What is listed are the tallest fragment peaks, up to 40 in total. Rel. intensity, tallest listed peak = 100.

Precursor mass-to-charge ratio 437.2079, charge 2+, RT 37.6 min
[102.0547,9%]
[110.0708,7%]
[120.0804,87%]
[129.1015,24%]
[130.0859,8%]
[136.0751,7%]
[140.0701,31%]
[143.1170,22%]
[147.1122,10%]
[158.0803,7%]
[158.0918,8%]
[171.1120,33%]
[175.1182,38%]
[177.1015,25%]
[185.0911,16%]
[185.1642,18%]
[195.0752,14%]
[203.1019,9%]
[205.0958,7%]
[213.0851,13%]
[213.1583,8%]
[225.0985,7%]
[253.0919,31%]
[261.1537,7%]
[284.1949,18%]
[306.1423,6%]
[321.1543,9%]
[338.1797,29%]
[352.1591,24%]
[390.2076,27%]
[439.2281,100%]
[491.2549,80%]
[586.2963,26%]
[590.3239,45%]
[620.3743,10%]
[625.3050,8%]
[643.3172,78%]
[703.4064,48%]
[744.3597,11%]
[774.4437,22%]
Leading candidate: ETGFTYR (0.99)
Mods: none | Monoisotopic mass: 872.4028 Da | Share of listed intensity explained: 48% | Bonds covered: 6 of 6 | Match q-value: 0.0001 | Protein match: NirV (VC_A1077, Q9KKM6) | Residues: 487-493 | Measured neutral mass: 872.401 Da | Order taken from the database: none
Interpreted peaks:
- 102.0547: a1
- 120.0804: immonium F
- 136.0751: immonium Y
- 158.0918: y1-NH3
- 175.1182: y1
- 177.1015: GF-CO internal
- 203.1019: a2
- 205.0958: GF internal
- 213.0851: b2-H2O
- 306.1423: TGF internal
- 321.1543: y2-NH3
- 338.1797: y2
- 439.2281: y3
- 586.2963: y4
- 625.3050: y5-H2O
- 643.3172: y5
- 744.3597: y6

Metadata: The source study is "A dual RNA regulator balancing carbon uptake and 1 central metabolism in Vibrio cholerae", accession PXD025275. The sample was prepared from Vibrio cholerae O1 biovar El Tor str. N16961. Conditions of this sample: material: cell lysate immunoprecipitate; genotype: wild type with SPA-tagged vcdP over-expression plasmid; treatment: anti-FLAG pull-down; medium: LB; time: mid-log phase. Proteins were digested with trypsin. The instrument was Q Exactive Plus, and the fragmentation method was HCD.